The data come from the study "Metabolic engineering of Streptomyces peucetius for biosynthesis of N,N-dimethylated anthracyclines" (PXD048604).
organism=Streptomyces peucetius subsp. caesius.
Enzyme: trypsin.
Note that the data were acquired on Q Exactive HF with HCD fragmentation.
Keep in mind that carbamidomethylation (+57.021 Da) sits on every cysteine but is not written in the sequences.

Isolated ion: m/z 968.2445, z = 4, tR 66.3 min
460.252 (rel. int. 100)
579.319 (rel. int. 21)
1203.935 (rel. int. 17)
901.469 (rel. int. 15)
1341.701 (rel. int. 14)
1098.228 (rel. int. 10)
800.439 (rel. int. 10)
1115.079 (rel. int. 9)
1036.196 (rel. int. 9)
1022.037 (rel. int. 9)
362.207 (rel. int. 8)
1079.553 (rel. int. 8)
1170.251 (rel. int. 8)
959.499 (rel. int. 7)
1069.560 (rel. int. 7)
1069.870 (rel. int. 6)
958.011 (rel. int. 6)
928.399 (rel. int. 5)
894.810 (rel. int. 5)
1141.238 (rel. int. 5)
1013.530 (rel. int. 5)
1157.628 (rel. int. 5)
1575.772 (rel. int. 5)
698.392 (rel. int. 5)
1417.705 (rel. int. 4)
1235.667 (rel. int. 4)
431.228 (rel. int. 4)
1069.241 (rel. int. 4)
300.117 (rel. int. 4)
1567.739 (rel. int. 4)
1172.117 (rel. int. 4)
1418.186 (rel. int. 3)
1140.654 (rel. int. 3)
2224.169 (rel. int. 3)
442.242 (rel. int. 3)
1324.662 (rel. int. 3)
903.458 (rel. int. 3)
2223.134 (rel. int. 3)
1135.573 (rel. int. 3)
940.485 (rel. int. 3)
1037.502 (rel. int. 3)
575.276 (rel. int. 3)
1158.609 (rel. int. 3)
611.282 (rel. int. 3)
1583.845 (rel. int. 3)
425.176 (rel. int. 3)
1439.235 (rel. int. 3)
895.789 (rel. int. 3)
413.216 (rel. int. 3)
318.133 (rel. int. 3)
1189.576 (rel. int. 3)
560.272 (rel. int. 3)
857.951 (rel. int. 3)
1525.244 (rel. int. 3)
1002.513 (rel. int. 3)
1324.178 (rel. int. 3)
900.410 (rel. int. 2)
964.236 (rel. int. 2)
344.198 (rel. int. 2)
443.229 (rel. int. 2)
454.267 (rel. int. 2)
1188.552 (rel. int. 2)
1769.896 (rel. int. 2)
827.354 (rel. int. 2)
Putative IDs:
* LFTSESVTEGHPDKIADQISDTILDALLREDPTSR - firm, 99%
PTMs: none; Chemical formula: C166H269N45O61; Monoisotopic mass: 3868.9331 Da; Precursor mass error: +4.1 ppm; Backbone bonds with an ion: 20 of 34; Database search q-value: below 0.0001
Fragment annotation:
mz,ion
460.252,y4
579.319,y10^2
1203.935,y33^3
901.469,y16^2
1341.701,y24^2
1098.228,y30^3
800.439,y14^2
1115.079,y20^2
1036.196,y28^3
1022.037,y18^2
362.207,b3
1079.553,y19^2
1170.251,y32^3
959.499,y26^3
1069.560,y9-NH3
958.011,y17^2
894.810,y24^3
1141.238,y31^3
1013.530,y18-NH3^2
1157.628,y10
1235.667,y22^2
431.228,b4-H2O
442.242,y4-H2O
940.485,y25^3
575.276,y5
425.176,TEGH internal
560.272,b5-H2O
857.951,y15^2
1002.513,y27^3
344.198,b3-H2O
443.229,y4-NH3
454.267,PDKI internal
1188.552,b11